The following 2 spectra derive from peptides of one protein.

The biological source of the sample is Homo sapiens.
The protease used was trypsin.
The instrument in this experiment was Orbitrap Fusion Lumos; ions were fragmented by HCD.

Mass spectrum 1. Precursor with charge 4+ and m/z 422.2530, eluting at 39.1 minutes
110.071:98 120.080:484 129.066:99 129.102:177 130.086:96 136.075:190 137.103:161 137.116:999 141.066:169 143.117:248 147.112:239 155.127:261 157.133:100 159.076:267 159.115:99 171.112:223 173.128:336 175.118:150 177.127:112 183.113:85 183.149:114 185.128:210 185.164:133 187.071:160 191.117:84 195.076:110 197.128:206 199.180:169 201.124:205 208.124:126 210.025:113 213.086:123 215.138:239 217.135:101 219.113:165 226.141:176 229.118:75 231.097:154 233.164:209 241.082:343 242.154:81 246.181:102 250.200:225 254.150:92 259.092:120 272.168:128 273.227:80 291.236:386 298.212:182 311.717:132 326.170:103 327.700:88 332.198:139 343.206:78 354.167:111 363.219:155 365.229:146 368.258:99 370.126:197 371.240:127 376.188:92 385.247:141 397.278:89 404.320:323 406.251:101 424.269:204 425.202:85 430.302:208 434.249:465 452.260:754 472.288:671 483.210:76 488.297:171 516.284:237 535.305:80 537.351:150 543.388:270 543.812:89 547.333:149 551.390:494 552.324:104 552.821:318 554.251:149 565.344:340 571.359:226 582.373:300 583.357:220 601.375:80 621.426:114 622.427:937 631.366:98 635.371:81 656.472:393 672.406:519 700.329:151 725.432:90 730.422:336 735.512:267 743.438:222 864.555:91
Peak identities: y1 +K(+8.01) = 155.127, y2 +K(+8.01) = 291.236, y3 +L = 404.320, y4 +F = 551.390, y5 +A = 622.427, y5^2+ = 311.717, y6 +I = 735.512, y6^2+ = 368.258, y7 +E = 864.555, b3 +K(+8.01)VE = 365.229, b4 +S = 452.260, b5 +L = 565.344, y1-H2O = 137.116, y2-H2O = 273.227, y7-NH3^2+ = 424.269, y8-H2O^2+ = 488.297, y9-H2O^2+ = 552.324, y9-NH3^2+ = 552.821, b4-H2O = 434.249, b5-H2O = 547.333, a5 = 537.351, internal IAF = 332.198, immonium F = 120.080
Proposed peptide: K(+8.01)VESLQEEIAFLK(+8.01)K(+8.01), 99%

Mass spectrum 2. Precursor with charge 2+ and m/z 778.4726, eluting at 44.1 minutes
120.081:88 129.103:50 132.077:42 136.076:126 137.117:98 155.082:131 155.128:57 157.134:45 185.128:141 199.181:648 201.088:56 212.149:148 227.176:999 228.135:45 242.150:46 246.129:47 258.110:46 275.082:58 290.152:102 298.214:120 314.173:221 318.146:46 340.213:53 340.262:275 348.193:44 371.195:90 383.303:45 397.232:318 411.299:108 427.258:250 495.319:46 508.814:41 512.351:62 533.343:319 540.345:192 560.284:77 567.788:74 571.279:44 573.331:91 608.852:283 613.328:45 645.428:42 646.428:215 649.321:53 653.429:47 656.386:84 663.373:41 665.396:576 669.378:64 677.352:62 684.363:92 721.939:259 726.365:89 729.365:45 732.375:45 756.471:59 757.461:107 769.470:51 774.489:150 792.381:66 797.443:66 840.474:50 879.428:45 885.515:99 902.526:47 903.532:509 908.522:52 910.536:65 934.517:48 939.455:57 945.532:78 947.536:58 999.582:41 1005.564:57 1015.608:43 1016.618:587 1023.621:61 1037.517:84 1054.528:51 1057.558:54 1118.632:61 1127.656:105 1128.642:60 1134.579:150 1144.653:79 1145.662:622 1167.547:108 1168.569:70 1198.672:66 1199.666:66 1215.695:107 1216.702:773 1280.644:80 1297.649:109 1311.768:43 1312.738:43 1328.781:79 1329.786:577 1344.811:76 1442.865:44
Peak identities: y1 +K(+8.01) = 155.128, y2 +G = 212.149, y3 +Q = 340.213, y4 +G = 397.232, y5 +K(+8.01) = 533.343, y6 +L = 646.428, y7 +Q = 774.489, y8 +E = 903.532, y9 +L = 1016.618, y9^2+ = 508.814, y10 +E = 1145.662, y10^2+ = 573.331, y11 +A = 1216.702, y11^2+ = 608.852, y12 +L = 1329.786, y12^2+ = 665.396, y13 +L = 1442.865, y13^2+ = 721.939, b2 +IL = 227.176, b3 +L = 340.262, b4 +A = 411.299, b5 +E = 540.345, b6 +L = 653.429, b8 +EQ = 910.536, b9 +L = 1023.621, b12 +K(+8.01)GQ = 1344.811, y1-H2O = 137.117, y7-NH3 = 757.461, y8-H2O = 885.515, y9-NH3 = 999.582, y10-H2O = 1127.656, y10-NH3 = 1128.642, y11-NH3 = 1199.666, y12-H2O = 1311.768, y12-H2O^2+ = 656.386, a2 = 199.181, a4 = 383.303, a5 = 512.351, precursor-H2O^2+ = 769.470, internal LA-CO = 157.134, internal LA = 185.128, internal AE = 201.088, internal EQ = 258.110, internal LLA = 298.214, internal LAE = 314.173, internal LEQ = 371.195, internal LLAE = 427.258
Proposed peptide: ILLAELEQLK(+8.01)GQGK(+8.01), 99%

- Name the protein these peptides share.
  Vimentin (VIM, P08670).

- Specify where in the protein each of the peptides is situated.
  ILLAELEQLKGQGK (130-143), KVESLQEEIAFLKK (223-236).

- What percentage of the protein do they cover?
  Sequence coverage: 28/466 residues, 6%.